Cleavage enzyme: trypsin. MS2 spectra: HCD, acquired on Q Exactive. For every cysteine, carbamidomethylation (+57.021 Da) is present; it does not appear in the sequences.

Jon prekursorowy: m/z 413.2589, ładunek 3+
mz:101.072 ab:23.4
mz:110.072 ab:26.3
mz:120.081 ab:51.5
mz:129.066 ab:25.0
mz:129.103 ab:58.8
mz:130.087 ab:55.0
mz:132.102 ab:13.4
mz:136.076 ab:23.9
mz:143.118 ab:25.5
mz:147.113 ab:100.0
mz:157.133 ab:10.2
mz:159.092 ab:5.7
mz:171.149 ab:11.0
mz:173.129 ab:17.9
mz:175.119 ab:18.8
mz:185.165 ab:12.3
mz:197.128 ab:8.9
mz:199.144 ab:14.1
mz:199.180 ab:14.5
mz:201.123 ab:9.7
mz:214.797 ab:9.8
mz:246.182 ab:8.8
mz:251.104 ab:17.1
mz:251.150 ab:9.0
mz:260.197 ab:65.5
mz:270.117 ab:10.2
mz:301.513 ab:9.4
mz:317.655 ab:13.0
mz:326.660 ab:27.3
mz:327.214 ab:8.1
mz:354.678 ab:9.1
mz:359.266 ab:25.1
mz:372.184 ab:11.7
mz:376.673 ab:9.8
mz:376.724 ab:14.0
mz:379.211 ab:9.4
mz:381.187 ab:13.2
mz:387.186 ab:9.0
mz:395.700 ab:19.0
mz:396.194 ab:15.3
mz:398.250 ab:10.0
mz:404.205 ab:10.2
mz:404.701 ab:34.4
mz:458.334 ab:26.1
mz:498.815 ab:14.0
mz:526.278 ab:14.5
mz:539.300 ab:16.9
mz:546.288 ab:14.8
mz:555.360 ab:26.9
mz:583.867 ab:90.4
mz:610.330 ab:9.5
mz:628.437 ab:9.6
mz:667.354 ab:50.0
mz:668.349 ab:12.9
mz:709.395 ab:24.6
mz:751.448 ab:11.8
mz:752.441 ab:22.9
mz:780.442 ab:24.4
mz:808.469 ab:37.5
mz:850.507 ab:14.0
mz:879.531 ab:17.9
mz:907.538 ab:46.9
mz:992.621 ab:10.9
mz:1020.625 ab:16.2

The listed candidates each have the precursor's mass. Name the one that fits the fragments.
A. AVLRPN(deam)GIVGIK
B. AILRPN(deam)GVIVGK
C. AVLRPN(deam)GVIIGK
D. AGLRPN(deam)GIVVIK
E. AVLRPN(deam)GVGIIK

Choose D, AGLRPN(deam)GIVVIK.

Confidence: 0.98
Ions assigned: 147.11 is y1 | 583.87 is y11(2+) | 260.20 is y2 | 129.10 is y1-18 | 130.09 is y1-17 | 667.35 is b7 | 555.36 is y10(2+) | 458.33 is y4 | 359.27 is y3 | 129.07 is b2 | 780.44 is b8 | 101.07 is a2 | 752.44 is a8 | 498.82 is y9(2+) | 398.25 is b4 | 628.44 is y6 | 610.33 is b6 | 327.21 is internal GLR